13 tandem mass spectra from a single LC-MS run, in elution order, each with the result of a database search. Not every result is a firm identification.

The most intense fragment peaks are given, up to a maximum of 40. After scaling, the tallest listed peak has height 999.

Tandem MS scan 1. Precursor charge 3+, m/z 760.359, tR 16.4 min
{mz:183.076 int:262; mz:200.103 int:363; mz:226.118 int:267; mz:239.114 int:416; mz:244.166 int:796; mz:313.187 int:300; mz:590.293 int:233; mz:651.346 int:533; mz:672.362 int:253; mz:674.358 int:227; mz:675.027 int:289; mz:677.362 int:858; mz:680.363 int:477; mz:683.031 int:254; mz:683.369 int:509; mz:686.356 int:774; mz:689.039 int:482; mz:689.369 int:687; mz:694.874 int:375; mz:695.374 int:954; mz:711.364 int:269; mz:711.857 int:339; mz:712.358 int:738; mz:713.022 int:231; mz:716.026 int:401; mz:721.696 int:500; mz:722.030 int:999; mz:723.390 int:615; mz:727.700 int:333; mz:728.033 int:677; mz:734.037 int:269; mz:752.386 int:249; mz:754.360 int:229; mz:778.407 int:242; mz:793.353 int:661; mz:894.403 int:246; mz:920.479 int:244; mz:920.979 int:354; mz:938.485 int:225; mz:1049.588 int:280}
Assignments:
ion	m/z
y2 +PK	244.166
y7	793.353
y8 +T	894.403
b2 +AQ	200.103
y3-98	313.187
y7-98	695.374
b2-17	183.076
b3-18	239.114
b7-98	723.390
b10-98	1049.588
b13-98(2+)	694.874
precursor-98(3+)	727.700
precursor-18(3+)	754.360
precursor-98(3+)+i	728.033
Leading candidate: AQGQIRS(+79.97)PTKTHTPSPTS(+79.97)PK (prob. 75%); or AQGQIRSPTKT(+79.97)HTPSPTS(+79.97)PK (prob. 5%); or something else (prob. 20%)
These differ only in where the modification sits.

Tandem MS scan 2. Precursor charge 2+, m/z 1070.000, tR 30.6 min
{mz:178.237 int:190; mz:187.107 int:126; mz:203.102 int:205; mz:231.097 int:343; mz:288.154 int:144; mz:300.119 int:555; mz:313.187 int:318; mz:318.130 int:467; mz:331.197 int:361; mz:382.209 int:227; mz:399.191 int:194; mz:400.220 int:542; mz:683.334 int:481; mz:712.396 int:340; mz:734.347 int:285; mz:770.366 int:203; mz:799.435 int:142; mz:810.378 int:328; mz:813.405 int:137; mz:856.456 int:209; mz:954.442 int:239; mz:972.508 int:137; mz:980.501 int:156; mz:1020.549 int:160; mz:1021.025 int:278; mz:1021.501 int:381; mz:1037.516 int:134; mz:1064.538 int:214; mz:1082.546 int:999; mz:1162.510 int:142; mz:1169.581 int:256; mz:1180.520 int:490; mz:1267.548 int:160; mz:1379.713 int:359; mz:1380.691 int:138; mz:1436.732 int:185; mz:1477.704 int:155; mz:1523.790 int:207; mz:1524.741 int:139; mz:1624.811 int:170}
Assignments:
ion	m/z
y3 +PSK	331.197
y7	810.378
y9 +GS	954.442
y11 +PE	1180.520
y12 +S	1267.548
y14 +PL	1477.704
b2 +TE	231.097
b3 +S	318.130
y3-18	313.187
y4-98	400.220
y7-98	712.396
y8-98	799.435
y9-98	856.456
y11-98	1082.546
y11-18	1162.510
y12-98	1169.581
y14-98	1379.713
y15-98	1436.732
y16-98	1523.790
y17-98	1624.811
b3-18	300.119
b4-18	399.191
a2	203.102
precursor-98(2+)	1021.025
int SV	187.107
int SVT	288.154
Leading candidate: TESVTSGPLSPEGSPSKS(+79.97)PSK (prob. 98%)

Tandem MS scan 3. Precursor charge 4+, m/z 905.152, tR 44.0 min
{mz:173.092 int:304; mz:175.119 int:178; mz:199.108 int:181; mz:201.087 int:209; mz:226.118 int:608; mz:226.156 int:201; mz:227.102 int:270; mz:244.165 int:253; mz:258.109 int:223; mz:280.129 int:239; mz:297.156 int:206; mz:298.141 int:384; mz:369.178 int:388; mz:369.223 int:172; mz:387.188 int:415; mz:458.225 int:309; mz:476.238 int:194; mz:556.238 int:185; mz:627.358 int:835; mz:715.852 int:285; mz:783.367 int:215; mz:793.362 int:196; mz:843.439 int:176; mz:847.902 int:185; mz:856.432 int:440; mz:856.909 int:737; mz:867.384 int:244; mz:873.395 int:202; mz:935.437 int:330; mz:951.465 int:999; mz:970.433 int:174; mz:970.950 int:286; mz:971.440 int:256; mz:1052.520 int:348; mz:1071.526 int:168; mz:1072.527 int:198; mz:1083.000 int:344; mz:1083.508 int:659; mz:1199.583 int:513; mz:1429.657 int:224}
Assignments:
ion	m/z
y1 +R	175.119
y6	627.358
y21(2+)	1083.000
b4	387.188
b5 +A	458.225
b3-18	298.141
b4-18	369.178
int AGP	226.118
int AEG	258.109
int PQA	297.156
y21(2+)+i	1083.508
Leading candidate: (+42.01)-ATTAASSAS(+79.97)EPEVEPQAGPEAEGEEDEAKPAGVQR (prob. 35%); or (+42.01)-ATTAASS(+79.97)ASEPEVEPQAGPEAEGEEDEAKPAGVQR (prob. 20%); or (+42.01)-ATTAAS(+79.97)SASEPEVEPQAGPEAEGEEDEAKPAGVQR (prob. 5%); or something else (prob. 40%)
These differ only in where the modification sits.

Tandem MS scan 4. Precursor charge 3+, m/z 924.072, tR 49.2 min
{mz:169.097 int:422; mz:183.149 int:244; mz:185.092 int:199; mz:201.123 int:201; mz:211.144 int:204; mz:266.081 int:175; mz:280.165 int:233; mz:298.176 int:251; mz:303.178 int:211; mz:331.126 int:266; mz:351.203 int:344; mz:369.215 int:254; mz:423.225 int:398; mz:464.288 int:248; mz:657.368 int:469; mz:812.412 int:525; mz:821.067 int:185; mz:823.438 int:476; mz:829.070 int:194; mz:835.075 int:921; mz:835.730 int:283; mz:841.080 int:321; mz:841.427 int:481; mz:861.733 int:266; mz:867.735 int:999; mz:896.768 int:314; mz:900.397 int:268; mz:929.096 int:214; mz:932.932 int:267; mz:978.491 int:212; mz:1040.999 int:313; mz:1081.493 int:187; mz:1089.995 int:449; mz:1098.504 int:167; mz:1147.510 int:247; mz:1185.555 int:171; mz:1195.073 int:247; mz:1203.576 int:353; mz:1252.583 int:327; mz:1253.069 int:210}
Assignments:
ion	m/z
b2 +AP	169.097
b4 +IS	369.215
b8	812.412
b4-18	351.203
b5-18	464.288
b10-98	978.491
b12-18	1252.583
Leading candidate: APISLSQDPS(+79.97)PPLNGSTTS(+79.97)C(+57.02)GPDRR (prob. 10%); or APISLSQDPS(+79.97)PPLNGS(+79.97)TTSC(+57.02)GPDRR (prob. 10%); or APISLSQDPS(+79.97)PPLNGST(+79.97)TSC(+57.02)GPDRR (prob. 5%); or APISLSQDPS(+79.97)PPLNGSTT(+79.97)SC(+57.02)GPDRR (prob. 5%); or something else (prob. 70%)
These differ only in where the modification sits.

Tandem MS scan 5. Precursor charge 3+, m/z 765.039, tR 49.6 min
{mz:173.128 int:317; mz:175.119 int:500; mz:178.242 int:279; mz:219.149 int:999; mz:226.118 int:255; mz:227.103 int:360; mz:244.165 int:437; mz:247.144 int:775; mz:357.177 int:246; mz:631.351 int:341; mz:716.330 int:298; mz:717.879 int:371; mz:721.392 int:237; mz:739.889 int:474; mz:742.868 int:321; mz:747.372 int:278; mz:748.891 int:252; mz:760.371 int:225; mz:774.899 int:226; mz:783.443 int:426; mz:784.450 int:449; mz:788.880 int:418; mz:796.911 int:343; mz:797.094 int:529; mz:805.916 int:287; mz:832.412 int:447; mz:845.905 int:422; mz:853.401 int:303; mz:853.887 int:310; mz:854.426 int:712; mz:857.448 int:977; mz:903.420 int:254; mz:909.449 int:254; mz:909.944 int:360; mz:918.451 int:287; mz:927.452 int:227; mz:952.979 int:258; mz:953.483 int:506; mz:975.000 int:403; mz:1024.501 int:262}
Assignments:
ion	m/z
y1 +R	175.119
y6	631.351
y8 +PE	857.448
y14(2+)	788.880
y15(2+) +N	845.905
y16(2+) +D	903.420
b2 +VF	247.144
y14-98(2+)	739.889
y15-98(2+)	796.911
y16-98(2+)	854.426
y17-98(2+)	918.451
y18-98(2+)	975.000
a2	219.149
int PE	227.103
int LQD	357.177
Leading candidate: VFLQDNPTRPTS(+79.97)PEAGNTLR (prob. 70%); or VFLQDNPT(+79.97)RPTSPEAGNTLR (prob. 10%); or VFLQDNPTRPT(+79.97)SPEAGNTLR (prob. 10%)
These differ only in where the modification sits.

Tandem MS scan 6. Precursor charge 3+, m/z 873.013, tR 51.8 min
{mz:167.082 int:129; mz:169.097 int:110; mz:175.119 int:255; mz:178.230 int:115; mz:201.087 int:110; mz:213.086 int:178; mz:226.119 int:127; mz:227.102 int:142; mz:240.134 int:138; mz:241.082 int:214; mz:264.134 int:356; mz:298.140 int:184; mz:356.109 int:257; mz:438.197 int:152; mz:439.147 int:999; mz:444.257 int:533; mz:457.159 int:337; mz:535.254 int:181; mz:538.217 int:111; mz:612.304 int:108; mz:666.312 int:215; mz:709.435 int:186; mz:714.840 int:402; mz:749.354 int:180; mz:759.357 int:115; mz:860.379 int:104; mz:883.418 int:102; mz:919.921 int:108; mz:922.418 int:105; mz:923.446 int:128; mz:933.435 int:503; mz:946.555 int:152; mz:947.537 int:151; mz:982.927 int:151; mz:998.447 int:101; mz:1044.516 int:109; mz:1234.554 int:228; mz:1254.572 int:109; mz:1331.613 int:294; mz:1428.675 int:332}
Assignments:
ion	m/z
y1 +R	175.119
y7	922.418
y10 +PSQ	1234.554
y11 +P	1331.613
y11(2+)	666.312
y12 +P	1428.675
y12(2+)	714.840
y13-98(2+)	749.354
y15-18(2+)	860.379
y17-98(2+)	933.435
b2-98	241.082
b3-98	356.109
b4-98	457.159
int EA	201.087
int PE	227.102
int PEA	298.140
Leading candidate: (+42.01)-S(+79.97)EDTVPEAAS(+79.97)PPPSQGQHYFDR (prob. 90%)

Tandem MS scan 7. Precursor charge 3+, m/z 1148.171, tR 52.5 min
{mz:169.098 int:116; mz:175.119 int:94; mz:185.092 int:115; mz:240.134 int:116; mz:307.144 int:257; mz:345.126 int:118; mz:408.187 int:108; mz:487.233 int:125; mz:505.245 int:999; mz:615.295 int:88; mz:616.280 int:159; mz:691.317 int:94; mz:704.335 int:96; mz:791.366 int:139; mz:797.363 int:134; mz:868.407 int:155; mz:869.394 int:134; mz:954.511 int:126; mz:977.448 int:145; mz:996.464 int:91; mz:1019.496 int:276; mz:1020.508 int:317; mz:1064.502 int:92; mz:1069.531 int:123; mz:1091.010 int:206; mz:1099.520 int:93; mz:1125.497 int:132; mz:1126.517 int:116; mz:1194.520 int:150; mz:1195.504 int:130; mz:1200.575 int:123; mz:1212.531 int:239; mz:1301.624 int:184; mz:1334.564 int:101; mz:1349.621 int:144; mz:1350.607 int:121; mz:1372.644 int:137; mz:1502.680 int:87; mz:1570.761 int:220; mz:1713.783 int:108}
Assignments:
ion	m/z
y2 +C(+57.02)K	307.144
y3 +T	408.187
y4 +P	505.245
y6 +AQ	704.335
y7 +S	791.366
y8 +W	977.448
y9 +S	1064.502
y12 +PTS	1349.621
b3 +C(+57.02)PS	345.126
b7	797.363
b8 +A	868.407
b9 +Q	996.464
b10 +E	1125.497
b11 +S	1212.531
y4-18	487.233
y5-18	615.295
y5-17	616.280
b11-18	1194.520
b11-17	1195.504
int PA	169.098
int PS	185.092
int PAA	240.134
Leading candidate: C(+57.02)PSPNLQAQESPAAATTTTS(+79.97)PTSSWSAQPTC(+57.02)K (prob. 60%); or C(+57.02)PSPNLQAQESPAAATTTT(+79.97)SPTSSWSAQPTC(+57.02)K (prob. 10%); or C(+57.02)PSPNLQAQESPAAATTT(+79.97)TSPTSSWSAQPTC(+57.02)K (prob. 10%); or C(+57.02)PSPNLQAQESPAAATT(+79.97)TTSPTSSWSAQPTC(+57.02)K (prob. 5%); or something else (prob. 15%)
These differ only in where the modification sits.

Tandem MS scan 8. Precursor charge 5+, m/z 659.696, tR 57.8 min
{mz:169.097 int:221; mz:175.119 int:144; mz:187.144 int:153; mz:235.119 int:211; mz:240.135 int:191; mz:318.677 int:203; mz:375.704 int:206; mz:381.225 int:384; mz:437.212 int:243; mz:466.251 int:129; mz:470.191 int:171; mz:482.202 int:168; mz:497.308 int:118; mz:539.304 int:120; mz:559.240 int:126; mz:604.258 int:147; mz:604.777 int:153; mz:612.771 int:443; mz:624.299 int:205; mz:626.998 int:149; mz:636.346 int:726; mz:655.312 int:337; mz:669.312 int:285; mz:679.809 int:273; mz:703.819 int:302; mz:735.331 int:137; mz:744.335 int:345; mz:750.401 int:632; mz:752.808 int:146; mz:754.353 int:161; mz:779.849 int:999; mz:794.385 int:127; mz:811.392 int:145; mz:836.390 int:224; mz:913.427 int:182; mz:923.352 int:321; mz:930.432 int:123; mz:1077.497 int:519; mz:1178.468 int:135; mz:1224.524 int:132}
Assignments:
ion	m/z
y3 +PHK	381.225
y6 +PSA	636.346
y6(2+)	318.677
y10	1077.497
y13(2+) +GSH	679.809
y14(2+) +E	744.335
y15(2+) +A	779.849
y16(2+) +I	836.390
y18(2+) +ST	930.432
y14-18(2+)	735.331
b11-98	1224.524
b11-98(2+)	612.771
b12-98(2+)	669.312
b13-18(2+)	752.808
int AP	169.097
int HP	235.119
Leading candidate: T(+79.97)PSELHNDNFSLSTIAEGSHPNDDPSAPHK (prob. 70%); or TPS(+79.97)ELHNDNFSLSTIAEGSHPNDDPSAPHK (prob. 15%); or something else (prob. 15%)
These differ only in where the modification sits.

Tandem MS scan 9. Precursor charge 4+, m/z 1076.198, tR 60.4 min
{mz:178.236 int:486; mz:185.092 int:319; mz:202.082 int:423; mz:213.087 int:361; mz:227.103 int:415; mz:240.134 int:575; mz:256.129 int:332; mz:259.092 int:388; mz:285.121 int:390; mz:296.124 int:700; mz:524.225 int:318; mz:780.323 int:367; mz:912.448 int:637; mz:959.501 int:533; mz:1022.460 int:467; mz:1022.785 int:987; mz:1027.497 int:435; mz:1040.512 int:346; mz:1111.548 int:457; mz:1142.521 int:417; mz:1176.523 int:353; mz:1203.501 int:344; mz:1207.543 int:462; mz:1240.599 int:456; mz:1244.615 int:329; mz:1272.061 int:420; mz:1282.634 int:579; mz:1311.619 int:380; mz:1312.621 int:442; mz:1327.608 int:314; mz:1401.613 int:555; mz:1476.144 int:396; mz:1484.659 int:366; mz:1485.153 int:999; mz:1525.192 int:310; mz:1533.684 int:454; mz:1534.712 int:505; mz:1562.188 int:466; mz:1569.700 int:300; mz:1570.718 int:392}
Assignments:
ion	m/z
y8	912.448
y9 +Q	1040.512
y10 +A	1111.548
y11 +E	1240.599
y12 +A	1311.619
y14 +EE	1569.700
y21(2+)	1142.521
y27(2+)	1484.659
y28(3+) +P	1022.460
b2 +NS	202.082
y27-17(2+)	1476.144
b3-98	285.121
y28(3+)+i	1022.785
y12+i	1312.621
y27(2+)+i	1485.153
Leading candidate: NST(+79.97)PSEPDSGQGPPAEEEEGEEEAAKEEAEAQGVRDHESL (prob. 70%); or NSTPSEPDS(+79.97)GQGPPAEEEEGEEEAAKEEAEAQGVRDHESL (prob. 10%); or NSTPS(+79.97)EPDSGQGPPAEEEEGEEEAAKEEAEAQGVRDHESL (prob. 5%); or something else (prob. 15%)
These differ only in where the modification sits.

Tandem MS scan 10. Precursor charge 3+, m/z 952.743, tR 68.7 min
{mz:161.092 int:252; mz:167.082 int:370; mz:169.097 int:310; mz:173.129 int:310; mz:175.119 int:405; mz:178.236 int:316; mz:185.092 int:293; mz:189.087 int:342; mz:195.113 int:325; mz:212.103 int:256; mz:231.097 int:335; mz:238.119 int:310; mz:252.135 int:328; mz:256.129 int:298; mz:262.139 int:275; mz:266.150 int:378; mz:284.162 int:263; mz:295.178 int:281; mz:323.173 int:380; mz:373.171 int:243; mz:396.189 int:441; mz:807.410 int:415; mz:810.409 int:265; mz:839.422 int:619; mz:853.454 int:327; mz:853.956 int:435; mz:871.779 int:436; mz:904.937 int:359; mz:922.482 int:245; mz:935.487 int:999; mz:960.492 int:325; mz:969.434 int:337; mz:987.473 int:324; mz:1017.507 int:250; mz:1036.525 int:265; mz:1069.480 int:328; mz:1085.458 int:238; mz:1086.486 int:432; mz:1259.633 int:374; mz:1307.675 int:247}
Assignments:
ion	m/z
y2 +DK	262.139
y9	1085.458
b2 +TE	231.097
y3-18	373.171
y9-98	987.473
Leading candidate: TEATQGLDYVPSAGTIS(+79.97)PTSS(+79.97)LEEDK (prob. 30%); or TEATQGLDYVPSAGTIS(+79.97)PTS(+79.97)SLEEDK (prob. 15%); or TEATQGLDYVPSAGTIS(+79.97)PT(+79.97)SSLEEDK (prob. 5%); or something else (prob. 50%)
These differ only in where the modification sits.

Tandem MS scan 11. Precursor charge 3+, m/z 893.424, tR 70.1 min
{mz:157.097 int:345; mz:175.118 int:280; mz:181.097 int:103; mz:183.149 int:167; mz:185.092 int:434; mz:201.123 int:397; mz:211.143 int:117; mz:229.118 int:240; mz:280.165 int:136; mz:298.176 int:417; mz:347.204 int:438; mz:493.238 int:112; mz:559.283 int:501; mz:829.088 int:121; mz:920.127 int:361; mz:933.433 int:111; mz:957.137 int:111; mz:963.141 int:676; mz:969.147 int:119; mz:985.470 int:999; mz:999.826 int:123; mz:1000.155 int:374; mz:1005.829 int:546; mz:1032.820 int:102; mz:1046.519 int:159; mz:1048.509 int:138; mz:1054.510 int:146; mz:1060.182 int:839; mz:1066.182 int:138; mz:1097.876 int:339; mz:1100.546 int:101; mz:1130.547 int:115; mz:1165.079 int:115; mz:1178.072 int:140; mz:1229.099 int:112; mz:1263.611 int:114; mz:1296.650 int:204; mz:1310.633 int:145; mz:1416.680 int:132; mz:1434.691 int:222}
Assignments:
ion	m/z
y1 +R	175.118
y9	985.470
y9(2+)	493.238
y12 +PTL	1296.650
b2 +EV	229.118
a2	201.123
int LPS-18	280.165
int LPS	298.176
Leading candidate: EVIATEDVASLSS(+79.97)PTLPSSSLSHDR (prob. 30%); or EVIAT(+79.97)EDVASLSSPTLPSSSLSHDR (prob. 15%); or EVIATEDVASLS(+79.97)SPTLPSSSLSHDR (prob. 10%); or EVIATEDVAS(+79.97)LSSPTLPSSSLSHDR (prob. 5%); or something else (prob. 40%)
These differ only in where the modification sits.

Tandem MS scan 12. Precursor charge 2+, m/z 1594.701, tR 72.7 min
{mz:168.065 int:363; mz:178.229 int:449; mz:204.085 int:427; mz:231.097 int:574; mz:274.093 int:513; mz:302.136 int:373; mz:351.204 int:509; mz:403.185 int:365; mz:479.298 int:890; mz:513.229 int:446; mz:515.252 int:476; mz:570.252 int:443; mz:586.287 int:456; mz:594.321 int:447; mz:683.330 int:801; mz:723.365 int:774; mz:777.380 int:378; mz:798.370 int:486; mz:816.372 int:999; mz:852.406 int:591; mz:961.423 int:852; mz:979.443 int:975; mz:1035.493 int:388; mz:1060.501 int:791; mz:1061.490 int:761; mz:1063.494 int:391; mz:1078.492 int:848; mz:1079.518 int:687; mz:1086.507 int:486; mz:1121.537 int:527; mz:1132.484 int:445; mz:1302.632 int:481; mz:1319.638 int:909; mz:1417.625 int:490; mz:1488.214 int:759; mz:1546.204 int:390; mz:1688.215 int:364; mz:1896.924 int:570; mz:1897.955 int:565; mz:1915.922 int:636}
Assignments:
ion	m/z
y3 +GFK	351.204
y4 +K	479.298
y5 +D	594.321
y6 +E	723.365
y7 +E	852.406
y12	1417.625
b2 +TE	231.097
b3 +A	302.136
b4 +T	403.185
b8	816.372
b9 +Y	979.443
b10 +V	1078.492
y9-17	1035.493
y10-98	1121.537
y12-98	1319.638
b5-18	513.229
b6-18	570.252
b7-18	683.330
b8-18	798.370
b9-18	961.423
b10-18	1060.501
b10-17	1061.490
Leading candidate: TEATQGLDYVPSAGTIS(+79.97)PTS(+79.97)SLEEDKGFK (prob. 35%); or TEATQGLDYVPSAGTIS(+79.97)PTSS(+79.97)LEEDKGFK (prob. 30%); or TEATQGLDYVPSAGTIS(+79.97)PT(+79.97)SSLEEDKGFK (prob. 10%); or something else (prob. 25%)
These differ only in where the modification sits.

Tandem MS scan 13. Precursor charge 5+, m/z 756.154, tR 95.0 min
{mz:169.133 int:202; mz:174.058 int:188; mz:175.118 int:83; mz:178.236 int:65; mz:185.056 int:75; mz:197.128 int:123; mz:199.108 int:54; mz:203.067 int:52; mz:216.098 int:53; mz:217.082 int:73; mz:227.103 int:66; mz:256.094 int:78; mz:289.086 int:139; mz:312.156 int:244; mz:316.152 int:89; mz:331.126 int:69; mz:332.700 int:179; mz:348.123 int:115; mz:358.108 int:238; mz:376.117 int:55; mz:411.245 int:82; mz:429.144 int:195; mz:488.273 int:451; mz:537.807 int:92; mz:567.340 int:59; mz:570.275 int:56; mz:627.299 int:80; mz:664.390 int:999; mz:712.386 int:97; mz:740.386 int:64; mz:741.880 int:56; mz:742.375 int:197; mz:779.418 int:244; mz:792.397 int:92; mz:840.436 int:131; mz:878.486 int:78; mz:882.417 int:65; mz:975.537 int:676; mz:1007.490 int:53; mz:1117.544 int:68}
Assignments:
ion	m/z
y1 +R	175.118
y3 +VH	411.245
y5 +GV	567.340
y6 +P	664.390
y6(2+)	332.700
y7 +D	779.418
y8 +V	878.486
y9 +P	975.537
y9(2+)	488.273
y10(2+) +V	537.807
b1 +(+42.01)-M	174.058
b2 +D	289.086
b3 +S	376.117
b3-18	358.108
b4-18	429.144
a3	348.123
int VP-28	169.133
int DS-18	185.056
int VP	197.128
int DS	203.067
int SQ	216.098
int TD	217.082
int DVP	312.156
int LSD	316.152
int SQD	331.126
Leading candidate: (+42.01)-MDSASQDINLNS(+79.97)PNKGVLSDFMTDVPVDPGVVHR (prob. 60%); or (+42.01)-MDSASQDINLNSPNKGVLS(+79.97)DFMTDVPVDPGVVHR (prob. 15%); or (+42.01)-MDSASQDINLNSPNKGVLSDFMT(+79.97)DVPVDPGVVHR (prob. 10%); or something else (prob. 15%)
These differ only in where the modification sits.

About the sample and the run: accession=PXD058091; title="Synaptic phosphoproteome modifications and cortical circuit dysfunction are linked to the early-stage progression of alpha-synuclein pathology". Taxonomy: Mus musculus. Conditions of this sample: strain: C57; material: sensorimotor cortex homogenate; treatment: alpha-synuclein preformed fibrils; time: 3 months post-injection; extract: phosphopeptide enrichment (PolyMAC). Enzyme: trypsin. The spectra come from Orbitrap Fusion Lumos, and fragmentation was by HCD.